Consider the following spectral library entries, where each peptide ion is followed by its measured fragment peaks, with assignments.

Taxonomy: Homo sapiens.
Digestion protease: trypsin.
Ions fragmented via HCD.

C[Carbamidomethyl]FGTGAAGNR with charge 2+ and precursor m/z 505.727
70.066 : 33
72.082 : 17
84.045 : 10
84.082 : 25
86.097 : 31
87.080 : 7
101.072 : 6
102.056 : 9
110.072 : 40
112.051 : 16
112.088 : 16 "immonium R-NH3"
115.087 : 5
120.081 : 12 "immonium F"
127.087 : 9
128.071 : 5
129.103 : 18
130.087 : 11
133.043 : 32 "a1"
136.062 : 9
143.118 : 11
147.113 : 18
152.057 : 8
158.093 : 6 "y1-NH3"
159.077 : 5
175.120 : 28 "y1"
189.103 : 10
217.099 : 6
221.104 : 6
231.098 : 5
235.090 : 8
245.140 : 6
249.099 : 8
258.145 : 9
262.101 : 5
263.086 : 19
267.110 : 8
280.112 : 100 "a2"
290.162 : 9
308.108 : 14 "b2"
308.171 : 5
319.709 : 7
343.172 : 5 "y8-H2O^2"
346.185 : 9 "y3"
365.130 : 14 "b3"
411.679 : 41
417.221 : 13 "y4"
420.684 : 19
441.738 : 12
459.746 : 6
477.243 : 6
477.757 : 9
487.731 : 7
488.218 : 7
488.260 : 6 "y5"
492.183 : 5
495.768 : 8
496.726 : 6 "p-H2O^2"
497.227 : 13
545.280 : 30 "y6"
605.272 : 6
646.328 : 13 "y7"
685.340 : 8 "y8-H2O"
703.351 : 64 "y8"
850.422 : 6 "y9"
Assignment confidence: 99%